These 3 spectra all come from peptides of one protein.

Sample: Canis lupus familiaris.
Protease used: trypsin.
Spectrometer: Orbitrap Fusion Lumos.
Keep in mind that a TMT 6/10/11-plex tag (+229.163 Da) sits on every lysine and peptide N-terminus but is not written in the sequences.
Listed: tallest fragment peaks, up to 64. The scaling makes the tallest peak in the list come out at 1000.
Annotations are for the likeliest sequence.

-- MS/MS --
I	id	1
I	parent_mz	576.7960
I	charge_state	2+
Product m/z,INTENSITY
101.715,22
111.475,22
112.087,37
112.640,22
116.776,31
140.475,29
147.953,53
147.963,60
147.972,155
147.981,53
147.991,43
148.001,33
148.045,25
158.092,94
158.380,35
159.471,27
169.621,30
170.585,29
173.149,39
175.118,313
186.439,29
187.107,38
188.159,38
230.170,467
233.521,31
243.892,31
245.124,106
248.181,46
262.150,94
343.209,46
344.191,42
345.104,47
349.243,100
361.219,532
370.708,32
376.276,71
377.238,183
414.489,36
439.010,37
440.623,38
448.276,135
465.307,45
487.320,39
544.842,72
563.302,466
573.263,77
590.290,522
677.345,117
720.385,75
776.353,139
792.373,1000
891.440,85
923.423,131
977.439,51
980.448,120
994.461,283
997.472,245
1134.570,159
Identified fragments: y1 (175.118) | y2 (262.150) | y3 (361.219) | y5 (590.290) | y7 (776.353) | b1 (377.238) | b2 (448.276) | b3 (563.302) | b4 (677.345) | b5 (792.373) | b6 (891.440) | y1-NH3 (158.092) | y2-NH3 (245.124) | y3-H2O (343.209) | y3-NH3 (344.191) | y5-NH3 (573.263) | a1 (349.243) | int VS (187.107) | int DND (345.104) | immonium R-NH3 (112.087) | whole tag (230.170)
Likeliest peptide: FADNDVSR
Confidence in the match: 0.99

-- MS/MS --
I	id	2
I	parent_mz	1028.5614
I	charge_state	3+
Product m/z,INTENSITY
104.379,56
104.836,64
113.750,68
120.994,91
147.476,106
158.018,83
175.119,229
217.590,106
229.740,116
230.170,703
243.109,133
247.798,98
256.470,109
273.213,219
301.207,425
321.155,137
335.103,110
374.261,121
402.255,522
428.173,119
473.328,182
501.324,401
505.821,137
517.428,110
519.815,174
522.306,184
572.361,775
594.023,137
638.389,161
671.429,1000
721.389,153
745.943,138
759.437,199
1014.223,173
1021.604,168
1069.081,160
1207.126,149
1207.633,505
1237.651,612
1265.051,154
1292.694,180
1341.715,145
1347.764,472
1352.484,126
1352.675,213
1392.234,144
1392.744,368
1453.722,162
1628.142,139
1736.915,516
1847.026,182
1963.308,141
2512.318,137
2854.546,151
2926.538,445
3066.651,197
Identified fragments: y1 (175.119) | y4 (522.306) | y11 (1237.651) | y12 (1352.675) | y13 (1453.722) | y16 (1736.915) | y22^2 (1207.126) | y23 (2512.318) | y25^2 (1341.715) | y26^2 (1392.234) | b1 (301.207) | b2 (402.255) | b3 (501.324) | b4 (572.361) | b5 (671.429) | b8^2 (519.815) | b11 (1347.764) | b13^2 (759.437) | b16 (1847.026) | y2-NH3 (321.155) | b8-NH3 (1021.604) | a1 (273.213) | a2 (374.261) | a3 (473.328) | int NQ (243.109) | whole tag (230.170) | y26^2+i (1392.744)
Likeliest peptide: ATVAVPNRPPDAVLTDTTSLNQAALYR
Confidence in the match: 0.99

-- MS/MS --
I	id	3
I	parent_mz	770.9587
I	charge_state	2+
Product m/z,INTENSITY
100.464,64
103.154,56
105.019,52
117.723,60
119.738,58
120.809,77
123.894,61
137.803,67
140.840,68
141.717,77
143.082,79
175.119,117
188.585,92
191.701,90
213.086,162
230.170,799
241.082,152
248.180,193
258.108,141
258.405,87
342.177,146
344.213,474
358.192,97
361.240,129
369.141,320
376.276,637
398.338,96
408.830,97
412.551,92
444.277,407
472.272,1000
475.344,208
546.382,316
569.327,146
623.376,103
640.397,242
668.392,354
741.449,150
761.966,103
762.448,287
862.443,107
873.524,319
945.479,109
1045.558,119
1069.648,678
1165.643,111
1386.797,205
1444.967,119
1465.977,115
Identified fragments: y1 (376.276) | y2 (475.344) | y3 (546.382) | y6 (873.524) | y8 (1069.648) | b1 (344.213) | b2 (472.272) | b3 (569.327) | b4 (668.392) | b9 (1165.643) | a2 (444.277) | a4 (640.397) | precursor-NH3^2 (762.448) | whole tag (230.170)
Likeliest peptide: NQPVTPEAVK
Confidence in the match: 0.99

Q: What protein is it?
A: Peroxisomal multifunctional enzyme type 2 (HSD17B4, A0A8C0RXL9).

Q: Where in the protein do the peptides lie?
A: NQPVTPEAVK (287-296), ATVAVPNRPPDAVLTDTTSLNQAALYR (506-532), FADNDVSR (574-581).

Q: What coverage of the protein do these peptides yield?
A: A total of 45 of 762 residues (6%).